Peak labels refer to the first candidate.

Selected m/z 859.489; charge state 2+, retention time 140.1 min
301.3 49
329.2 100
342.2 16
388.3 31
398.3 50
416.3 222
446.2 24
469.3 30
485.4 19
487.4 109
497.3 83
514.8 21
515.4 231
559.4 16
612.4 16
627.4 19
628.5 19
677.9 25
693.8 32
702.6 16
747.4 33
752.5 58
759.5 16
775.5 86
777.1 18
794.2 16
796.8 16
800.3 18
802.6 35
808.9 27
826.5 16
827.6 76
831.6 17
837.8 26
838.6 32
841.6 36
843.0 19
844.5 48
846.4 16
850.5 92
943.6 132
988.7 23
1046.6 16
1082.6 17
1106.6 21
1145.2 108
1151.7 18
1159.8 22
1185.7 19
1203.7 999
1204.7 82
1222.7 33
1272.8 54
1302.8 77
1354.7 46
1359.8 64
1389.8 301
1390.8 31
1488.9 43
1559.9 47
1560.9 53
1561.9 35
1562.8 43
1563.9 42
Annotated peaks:
mz,ion
301.3,a1
329.2,b1
388.3,a2
398.3,b2-18
416.3,b2
446.2,y4
487.4,a3
497.3,b3-18
515.4,b3
559.4,y5
612.4,b4
747.4,a5
775.5,b5
844.5,a6
850.5,p-18^2
943.6,y9
1046.6,b8
1106.6,y10
1159.8,b9
1185.7,y11-18
1203.7,y11
1204.7,y11 isotope
1272.8,b10
1302.8,y12
1359.8,b11
1389.8,y13
1390.8,y13 isotope
Rank 1: (+229.16)-VSVPYPSSLLSPSR - 99%
Modifications: a TMT 6/10/11-plex tag on the N-terminus; Molecular formula: C75[13C]4H129N18[15N]O23; Monoisotopic mass: 1716.9613 Da; From protein: Peroxynitrite isomerase THAP4 (THAP4, Q8WY91); Location: 400-413; Organism: Homo sapiens; Neutral mass: 1716.963 Da

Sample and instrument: Source organism: Homo sapiens. Sample details: run type: fraction series; strain: Jurkat; material: cells; health: T-cell acute lymphoblastic leukemia cell line; time: 4 hours; tmt channels: vehicle (DMSO) x3, ALV1 1 µM, ALV2 1 µM; fraction: 9. Proteins were cut into peptides with trypsin. Instrument: Orbitrap Fusion Lumos, CID. Fragments were measured at unit resolution, so match them within 0.5 m/z.